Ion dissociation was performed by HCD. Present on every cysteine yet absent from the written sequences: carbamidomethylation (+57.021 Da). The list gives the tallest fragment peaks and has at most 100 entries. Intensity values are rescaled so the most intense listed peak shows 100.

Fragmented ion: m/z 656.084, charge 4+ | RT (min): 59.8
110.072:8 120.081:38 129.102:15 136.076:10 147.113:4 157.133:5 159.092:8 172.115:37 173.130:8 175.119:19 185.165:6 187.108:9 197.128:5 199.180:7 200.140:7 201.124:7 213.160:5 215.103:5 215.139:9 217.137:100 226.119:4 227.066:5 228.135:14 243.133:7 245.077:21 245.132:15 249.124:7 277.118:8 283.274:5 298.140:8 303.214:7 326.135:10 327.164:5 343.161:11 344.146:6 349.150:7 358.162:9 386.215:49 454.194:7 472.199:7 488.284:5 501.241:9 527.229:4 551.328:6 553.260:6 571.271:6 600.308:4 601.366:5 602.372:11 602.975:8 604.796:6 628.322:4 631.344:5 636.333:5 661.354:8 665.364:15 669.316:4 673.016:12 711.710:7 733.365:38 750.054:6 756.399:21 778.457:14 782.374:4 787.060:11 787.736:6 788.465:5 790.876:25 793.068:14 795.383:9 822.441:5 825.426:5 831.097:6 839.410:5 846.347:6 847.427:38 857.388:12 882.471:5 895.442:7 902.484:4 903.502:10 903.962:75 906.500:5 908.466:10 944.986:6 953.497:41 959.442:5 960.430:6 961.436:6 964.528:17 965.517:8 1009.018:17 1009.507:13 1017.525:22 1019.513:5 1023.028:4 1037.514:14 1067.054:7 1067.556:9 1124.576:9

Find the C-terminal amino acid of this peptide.
Residue: arginine (R).

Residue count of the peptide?
Residues: 21.

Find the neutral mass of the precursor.
From (m/z − 1.00728) × 4 we get 2620.307 Da.

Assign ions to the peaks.
120.081 (Imm-F); 175.119 (y(1)); 185.165 (int VL-CO); 187.108 (int DV-CO); 200.140 (int VQ-CO); 213.160 (int VL); 215.103 (int DV); 215.139 (int IE-CO); 217.137 (a(2)); 227.066 (int ED-H2O); 228.135 (int VQ); 243.133 (int IE); 245.077 (int ED); 245.132 (b(2)); 326.135 (int EDV-H2O); 343.161 (int DVQ); 344.146 (int EDV); 358.162 (int IED); 602.975 (y(14)(3+)); 604.796 (y(9)(2+)); 669.316 (y(10)(2+)); 711.710 (y(17)(3+)); 733.365 (y(11)(2+)); 750.054 (y(18)(3+)); 782.374 (y(12)-NH3(2+)); 790.876 (y(12)(2+)); 793.068 (y(19)(3+)); 847.427 (y(13)(2+)); 895.442 (y(14)-NH3(2+)); 903.962 (y(14)(2+)); 944.986 (y(15)-NH3(2+)); 953.497 (y(15)(2+)); 1009.018 (y(16)-NH3(2+)); 1017.525 (y(16)(2+)); 1067.054 (y(17)(2+)); 1067.556 (y(17)(2+) iso1); 1124.576 (y(18)(2+))

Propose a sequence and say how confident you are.
1) MIEDVQVLLDKENEEMLFNRR	near certain, 99%

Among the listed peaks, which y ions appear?
y1, y9, y10, y11, y12, y13, y14, y15, y16, y17, y18 and y19.

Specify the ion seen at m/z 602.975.
The m/z 602.975 peak is y(14)(3+), meaning the last 14 residues (LLDKENEEMLFNRR), charge 3+.

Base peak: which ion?
Ion: a(2). m/z: 217.137. Corresponds to the first 2 residues (MI), charge 1+, minus CO.

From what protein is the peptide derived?
Carboxypeptidase A2 (CPA2, P48052), residues 91 to 111.